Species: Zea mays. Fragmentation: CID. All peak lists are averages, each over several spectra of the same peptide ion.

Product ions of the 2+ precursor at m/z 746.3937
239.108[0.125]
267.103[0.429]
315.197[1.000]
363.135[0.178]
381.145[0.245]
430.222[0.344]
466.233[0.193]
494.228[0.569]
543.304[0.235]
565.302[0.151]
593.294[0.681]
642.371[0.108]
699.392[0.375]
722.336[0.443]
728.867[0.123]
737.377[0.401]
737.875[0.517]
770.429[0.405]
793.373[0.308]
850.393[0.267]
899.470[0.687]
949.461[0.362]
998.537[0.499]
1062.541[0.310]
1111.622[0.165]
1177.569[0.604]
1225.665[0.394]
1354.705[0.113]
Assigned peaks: 239.11 (a2), 267.10 (b2), 315.20 (y3), 363.14 (b3-H2O), 381.15 (b3), 430.22 (y4), 466.23 (b9-H2O++), 494.23 (b4), 543.30 (y5), 565.30 (a5), 593.29 (b5), 642.37 (y6), 699.39 (y7), 722.34 (b6), 737.38 (prec-H2O++), 737.88 (prec-NH3++), 770.43 (y8), 793.37 (b7), 850.39 (b8), 899.47 (y9), 949.46 (b9), 998.54 (y10), 1062.54 (b10), 1111.62 (y11), 1177.57 (b11), 1225.67 (y12), 1354.71 (y13)
Interpretation: HENLVEAGVIDPAK (confident)
Modified residues: none
Monoisotopic mass: 1490.7729 Da
Bonds covered: 11 of 13